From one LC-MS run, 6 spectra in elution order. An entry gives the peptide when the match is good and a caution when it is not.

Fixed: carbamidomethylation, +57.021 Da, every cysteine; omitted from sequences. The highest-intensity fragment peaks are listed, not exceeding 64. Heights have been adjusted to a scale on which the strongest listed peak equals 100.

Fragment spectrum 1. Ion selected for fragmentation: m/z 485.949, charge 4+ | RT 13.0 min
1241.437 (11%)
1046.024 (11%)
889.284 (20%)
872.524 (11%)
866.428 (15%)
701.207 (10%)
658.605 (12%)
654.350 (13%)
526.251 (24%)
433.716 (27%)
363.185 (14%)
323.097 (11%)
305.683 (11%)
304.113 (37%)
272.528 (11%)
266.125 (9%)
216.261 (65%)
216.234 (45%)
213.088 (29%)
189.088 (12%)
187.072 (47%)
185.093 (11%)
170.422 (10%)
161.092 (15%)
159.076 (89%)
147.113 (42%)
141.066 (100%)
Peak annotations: y1 +K = 147.113, y3 +SE = 363.185, y4 +Y = 526.251, y5 +K = 654.350, y7 +PD = 866.428, y7^2+ = 433.716, b2 +GE = 187.072, a2 = 159.076
Putative IDs:
1. GETSCHQCDPDKYSEK (0.90)
Modifications: only the fixed ones | Formula: C77H117N23O32S2

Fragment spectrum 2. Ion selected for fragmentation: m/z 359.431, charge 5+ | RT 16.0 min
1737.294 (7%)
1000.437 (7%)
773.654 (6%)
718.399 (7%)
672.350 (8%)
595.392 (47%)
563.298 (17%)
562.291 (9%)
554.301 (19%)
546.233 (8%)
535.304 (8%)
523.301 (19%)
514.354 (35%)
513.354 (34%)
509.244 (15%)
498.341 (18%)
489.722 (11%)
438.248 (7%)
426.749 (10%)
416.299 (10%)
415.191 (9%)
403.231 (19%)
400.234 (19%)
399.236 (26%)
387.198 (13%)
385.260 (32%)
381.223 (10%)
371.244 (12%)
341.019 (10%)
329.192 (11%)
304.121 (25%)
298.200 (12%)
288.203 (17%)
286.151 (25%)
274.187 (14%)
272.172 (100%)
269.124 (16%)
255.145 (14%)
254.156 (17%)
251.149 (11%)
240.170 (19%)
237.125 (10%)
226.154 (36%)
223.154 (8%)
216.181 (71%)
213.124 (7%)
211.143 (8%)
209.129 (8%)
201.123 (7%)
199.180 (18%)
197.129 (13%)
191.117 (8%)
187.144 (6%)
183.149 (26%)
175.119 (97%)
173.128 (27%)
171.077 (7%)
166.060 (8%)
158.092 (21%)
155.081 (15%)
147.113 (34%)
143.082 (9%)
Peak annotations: y1 +R = 175.119, y2 +P = 272.172, y3 +L = 385.260, y4 +L = 498.341, y5 +P = 595.392, y5^2+ = 298.200, y7^3+ +PK = 274.187, b4^2+ = 226.154, y1-NH3 = 158.092, y2-NH3 = 255.145, b2-NH3 = 240.170, internal-PRPTA = 523.301
Putative IDs:
1. KKPPPRPTAPKPLLPR (0.90)
Modifications: none | Formula: C84H145N25O18

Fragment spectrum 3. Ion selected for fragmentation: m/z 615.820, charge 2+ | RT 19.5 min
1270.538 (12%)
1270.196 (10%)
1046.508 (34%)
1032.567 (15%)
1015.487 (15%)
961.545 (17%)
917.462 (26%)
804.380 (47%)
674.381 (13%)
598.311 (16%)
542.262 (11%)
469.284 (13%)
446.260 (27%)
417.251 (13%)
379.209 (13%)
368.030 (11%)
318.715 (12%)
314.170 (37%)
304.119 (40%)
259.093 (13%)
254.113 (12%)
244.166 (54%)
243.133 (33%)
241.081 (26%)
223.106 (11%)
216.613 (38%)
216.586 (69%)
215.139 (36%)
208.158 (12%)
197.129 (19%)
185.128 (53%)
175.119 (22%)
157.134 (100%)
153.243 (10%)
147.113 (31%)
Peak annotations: y1 +R = 175.119, y3 +NK = 417.251, y6 +EEE = 804.380, y7 +I = 917.462, y8 +E = 1046.508, b2 +AI = 185.128, b3 +E = 314.170, a2 = 157.134
Putative IDs:
1. AIEIEEENKR (0.99)
Modifications: none | Formula: C51H87N15O20

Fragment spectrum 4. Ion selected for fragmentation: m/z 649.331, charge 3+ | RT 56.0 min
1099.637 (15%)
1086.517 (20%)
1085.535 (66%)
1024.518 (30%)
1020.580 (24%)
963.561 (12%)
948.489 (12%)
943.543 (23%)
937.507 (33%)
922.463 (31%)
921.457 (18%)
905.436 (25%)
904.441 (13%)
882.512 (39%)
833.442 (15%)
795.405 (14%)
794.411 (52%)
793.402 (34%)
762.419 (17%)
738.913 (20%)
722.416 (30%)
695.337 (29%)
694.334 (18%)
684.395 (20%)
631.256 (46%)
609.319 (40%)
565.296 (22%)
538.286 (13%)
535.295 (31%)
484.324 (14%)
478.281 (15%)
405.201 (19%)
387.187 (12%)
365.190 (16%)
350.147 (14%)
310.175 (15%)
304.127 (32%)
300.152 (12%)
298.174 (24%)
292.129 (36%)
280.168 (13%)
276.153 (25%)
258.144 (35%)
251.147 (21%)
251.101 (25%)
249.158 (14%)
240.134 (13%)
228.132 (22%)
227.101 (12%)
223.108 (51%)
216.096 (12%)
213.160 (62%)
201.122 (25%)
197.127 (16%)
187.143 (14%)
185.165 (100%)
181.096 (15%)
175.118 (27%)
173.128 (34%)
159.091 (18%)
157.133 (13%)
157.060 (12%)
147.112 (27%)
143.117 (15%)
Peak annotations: y1 +K = 147.112, y2 +Y = 310.175, y4 +DL = 538.286, y5 +A = 609.319, y6 +L = 722.416, y8 +SQ = 937.507, y9 +S = 1024.518, b2 +IH = 251.147, b3 +N = 365.190, b4 +L = 478.281, b5 +G = 535.295, b7 +LN = 762.419, b8 +C = 922.463, y7-NH3 = 833.442, b8-H2O = 904.441, b8-NH3 = 905.436, internal-LAD = 300.152
Putative IDs:
1. IHNLGLNCSSQLADLYK (0.99)
Modifications: only the fixed ones | Formula: C84H136N24O27S
Another precursor seems to contribute: VLYQVEGFVDK [z=2] - b2 = 213.160, y5 = 565.296, y6 = 694.334, y7 = 793.402, y8 = 921.457

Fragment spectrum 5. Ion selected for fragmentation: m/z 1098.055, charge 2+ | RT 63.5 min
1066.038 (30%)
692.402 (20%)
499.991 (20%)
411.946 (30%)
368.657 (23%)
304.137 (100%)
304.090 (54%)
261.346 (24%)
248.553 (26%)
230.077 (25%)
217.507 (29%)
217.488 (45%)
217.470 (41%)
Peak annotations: y5 = 692.402
Putative IDs:
1. LTQIETGENVTGMELEFKR (0.60)

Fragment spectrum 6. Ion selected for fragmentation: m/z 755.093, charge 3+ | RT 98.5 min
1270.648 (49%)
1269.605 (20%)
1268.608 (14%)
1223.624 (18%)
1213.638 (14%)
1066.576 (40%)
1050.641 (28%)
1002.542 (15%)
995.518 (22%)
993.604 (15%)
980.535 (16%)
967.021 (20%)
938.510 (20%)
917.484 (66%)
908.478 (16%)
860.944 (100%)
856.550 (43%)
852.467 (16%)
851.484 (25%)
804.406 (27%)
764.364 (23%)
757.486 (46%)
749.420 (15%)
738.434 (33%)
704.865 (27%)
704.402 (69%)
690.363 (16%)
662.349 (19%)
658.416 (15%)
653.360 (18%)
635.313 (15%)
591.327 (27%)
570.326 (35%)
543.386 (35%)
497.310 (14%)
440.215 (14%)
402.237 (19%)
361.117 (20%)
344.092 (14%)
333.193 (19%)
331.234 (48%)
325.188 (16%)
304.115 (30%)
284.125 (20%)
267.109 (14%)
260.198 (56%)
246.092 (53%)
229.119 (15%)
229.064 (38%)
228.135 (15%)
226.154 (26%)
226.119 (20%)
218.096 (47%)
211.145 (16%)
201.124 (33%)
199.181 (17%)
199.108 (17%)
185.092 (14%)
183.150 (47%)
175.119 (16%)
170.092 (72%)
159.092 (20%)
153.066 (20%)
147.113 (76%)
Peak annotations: y1 +K = 147.113, y2 +L = 260.198, y3 +A = 331.234, y5 +IV = 543.386, y6 +D = 658.416, y7 +V = 757.486, y8 +V = 856.550, y9 +H = 993.604, y9^2+ = 497.310, y10 +G = 1050.641, b5 = 591.327, b6 +L = 704.402, b7 +F = 851.484, b8 +S = 938.510, b9 +Q = 1066.576, b10 +F = 1213.638, b11 +G = 1270.648, b15^2+ = 860.944, b16^2+ +I = 917.484, b17^2+ +V = 967.021, b18^2+ +A = 1002.542, b16-H2O^2+ = 908.478, prec-NH3^3+ = 749.420, internal-SL = 201.124, internal-DI = 229.119
Putative IDs:
1. RSLYALFSQFGHVVDIVALK (0.99)
Modifications: none | Formula: C107H167N27O27

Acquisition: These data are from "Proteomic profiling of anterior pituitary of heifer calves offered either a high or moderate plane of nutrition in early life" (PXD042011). Biological source: Bos taurus. Experimental condition: material: anterior pituitary; time: 21 weeks of age. The digestion used trypsin. Instrument: Q Exactive HF, HCD.